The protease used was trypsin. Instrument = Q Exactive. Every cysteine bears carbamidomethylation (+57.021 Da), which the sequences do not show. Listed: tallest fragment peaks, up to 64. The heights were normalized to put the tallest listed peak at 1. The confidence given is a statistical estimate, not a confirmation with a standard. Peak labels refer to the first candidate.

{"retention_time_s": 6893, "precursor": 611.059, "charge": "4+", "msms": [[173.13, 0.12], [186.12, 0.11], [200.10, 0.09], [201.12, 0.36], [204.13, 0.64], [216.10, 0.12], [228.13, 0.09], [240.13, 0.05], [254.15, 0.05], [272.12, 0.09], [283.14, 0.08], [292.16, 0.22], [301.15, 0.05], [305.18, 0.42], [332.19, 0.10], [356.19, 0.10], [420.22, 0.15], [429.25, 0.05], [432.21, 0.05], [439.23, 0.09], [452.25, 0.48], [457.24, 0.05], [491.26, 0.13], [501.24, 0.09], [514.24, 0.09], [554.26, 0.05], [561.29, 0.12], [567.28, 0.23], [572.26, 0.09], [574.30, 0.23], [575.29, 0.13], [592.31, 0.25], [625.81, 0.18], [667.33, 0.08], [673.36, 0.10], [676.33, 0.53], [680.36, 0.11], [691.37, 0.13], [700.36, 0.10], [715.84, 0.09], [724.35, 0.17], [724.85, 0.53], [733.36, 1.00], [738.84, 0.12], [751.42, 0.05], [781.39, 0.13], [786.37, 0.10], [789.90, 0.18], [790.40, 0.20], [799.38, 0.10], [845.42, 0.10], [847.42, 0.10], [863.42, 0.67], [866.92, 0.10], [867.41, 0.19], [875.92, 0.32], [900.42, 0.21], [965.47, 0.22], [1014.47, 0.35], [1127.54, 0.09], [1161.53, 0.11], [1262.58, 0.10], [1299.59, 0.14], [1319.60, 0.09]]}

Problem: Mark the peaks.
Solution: int. TV-28 at 173.13, y2-18 at 186.12, int. QA at 200.10, int. TV at 201.12, y2 at 204.13, int. NT at 216.10, int. IN at 228.13, int. VGD at 272.12, int. QAT-18 at 283.14, b2 at 292.16, int. QAT at 301.15, y3 at 305.18, b3 at 420.22, int. KQAT at 429.25, b8^2 at 432.21, y4 at 452.25, b4 at 491.26, int. NTER at 501.24, y10^2 at 561.29, y5 at 567.28, b5-18 at 574.30, b5 at 592.31, y11^2 at 625.81, y12-18^2 at 667.33, b6-18 at 673.36, y12^2 at 676.33, y6 at 680.36, b6 at 691.37, y13-18^2 at 724.35, y13^2 at 733.36, y14-17^2 at 781.39, y14^2 at 789.90, y14^2 13C at 790.40, b8-18 at 845.42, y15^2 at 847.42, b8 at 863.42, y16-18^2 at 866.92, y16-17^2 at 867.41, y16^2 at 875.92, y9 at 965.47

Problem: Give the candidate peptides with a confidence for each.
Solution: YKQATVGDINTERPGMLDFTGK, probability 99%